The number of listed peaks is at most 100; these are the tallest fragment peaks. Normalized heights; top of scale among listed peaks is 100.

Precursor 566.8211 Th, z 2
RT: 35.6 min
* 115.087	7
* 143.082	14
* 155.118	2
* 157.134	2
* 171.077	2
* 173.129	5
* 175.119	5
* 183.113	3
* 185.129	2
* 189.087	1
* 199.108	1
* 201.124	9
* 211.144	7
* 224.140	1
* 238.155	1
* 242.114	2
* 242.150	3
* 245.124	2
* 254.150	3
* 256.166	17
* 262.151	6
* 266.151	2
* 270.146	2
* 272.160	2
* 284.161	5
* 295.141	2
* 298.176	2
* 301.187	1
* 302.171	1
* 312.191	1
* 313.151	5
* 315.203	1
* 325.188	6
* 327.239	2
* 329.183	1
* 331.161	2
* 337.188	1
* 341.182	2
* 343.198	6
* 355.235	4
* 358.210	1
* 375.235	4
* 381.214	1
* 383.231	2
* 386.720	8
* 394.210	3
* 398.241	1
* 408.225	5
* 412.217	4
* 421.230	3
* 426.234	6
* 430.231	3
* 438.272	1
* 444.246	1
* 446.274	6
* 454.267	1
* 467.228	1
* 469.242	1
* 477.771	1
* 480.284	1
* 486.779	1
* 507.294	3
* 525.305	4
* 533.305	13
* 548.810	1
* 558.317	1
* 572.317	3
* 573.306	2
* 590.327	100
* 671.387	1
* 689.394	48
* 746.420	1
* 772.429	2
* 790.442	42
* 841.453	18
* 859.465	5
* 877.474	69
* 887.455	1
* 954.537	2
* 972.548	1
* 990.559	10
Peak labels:
- 175.119: y1
- 262.151: y2
- 375.235: y3
- 446.274: y4
- 533.305: y5
- 590.327: y6
- 689.394: y7
- 790.442: y8
- 877.474: y9
- 990.559: y10
- 143.082: b2
- 256.166: b3
- 343.198: b4
- 444.246: b5
- 245.124: y2-NH3
- 358.210: y3-NH3
- 572.317: y6-H2O
- 671.387: y7-H2O
- 772.429: y8-H2O
- 386.720: y8-H2O 2+
- 859.465: y9-H2O
- 430.231: y9-H2O 2+
- 972.548: y10-H2O
- 486.779: y10-H2O 2+
- 238.155: b3-H2O
- 325.188: b4-H2O
- 426.234: b5-H2O
- 525.305: b6-H2O
- 115.087: a2
- 315.203: a4
- 157.134: internal AL-CO
- 171.077: internal ST-H2O
- 173.129: internal LS-CO
- 183.113: internal LS-H2O
- 185.129: internal AL
- 189.087: internal ST
- 201.124: internal LS
- 254.150: internal ALS-H2O
- 272.160: internal ALS
- 284.161: internal LST-H2O
- 302.171: internal LST
- 329.183: internal GSAI
First choice: AALSTVGSAISR - confident, 99%
Mods: none
Formula: C47H85N15O17
Calculated mass: 1131.6248 Da
Precursor mass error: +2.5 ppm
Share of listed intensity explained: 82%
Bonds covered: 10 of 11
From protein: Tumor protein D54 (TPD52L2, O43399)
Observed mass: 1131.628 Da

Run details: Organism of origin: Homo sapiens. How were the ions fragmented? By HCD.